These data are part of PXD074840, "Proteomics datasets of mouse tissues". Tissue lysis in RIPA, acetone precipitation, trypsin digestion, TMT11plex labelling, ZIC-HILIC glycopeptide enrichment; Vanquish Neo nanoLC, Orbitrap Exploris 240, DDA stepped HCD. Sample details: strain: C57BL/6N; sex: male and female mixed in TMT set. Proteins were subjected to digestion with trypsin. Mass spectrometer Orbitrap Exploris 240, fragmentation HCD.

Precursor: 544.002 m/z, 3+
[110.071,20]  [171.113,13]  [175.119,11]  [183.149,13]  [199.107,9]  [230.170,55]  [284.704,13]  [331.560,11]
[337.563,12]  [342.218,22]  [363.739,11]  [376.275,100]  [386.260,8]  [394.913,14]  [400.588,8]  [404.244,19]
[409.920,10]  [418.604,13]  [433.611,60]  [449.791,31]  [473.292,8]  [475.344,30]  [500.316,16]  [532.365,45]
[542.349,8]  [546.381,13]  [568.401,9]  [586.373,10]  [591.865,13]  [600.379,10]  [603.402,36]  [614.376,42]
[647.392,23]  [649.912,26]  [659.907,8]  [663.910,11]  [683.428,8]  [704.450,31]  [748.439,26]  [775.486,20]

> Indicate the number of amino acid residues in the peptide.
12 residues in total.

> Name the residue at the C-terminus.
Lysine, i.e. K.

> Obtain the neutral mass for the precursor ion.
The calculation (m/z − 1.00728) × 3 returns 1628.984 Da.

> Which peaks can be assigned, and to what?
ion	m/z
a2	171.113
b2	199.107
tag ion	230.170
y1	376.275
y2	475.344
y3	546.381
int PIK[+229.1629]	568.401
y4-NH3	586.373
y4	603.402
y9²⁺	659.907
int PIK[+229.1629]D	683.428
y5	704.450
y6	775.486

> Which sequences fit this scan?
{"TPIK[+229.1629]DAATGAVK[+229.1629]": "near certain, 99%"}

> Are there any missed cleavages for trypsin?
The sequence shows 1: after K4.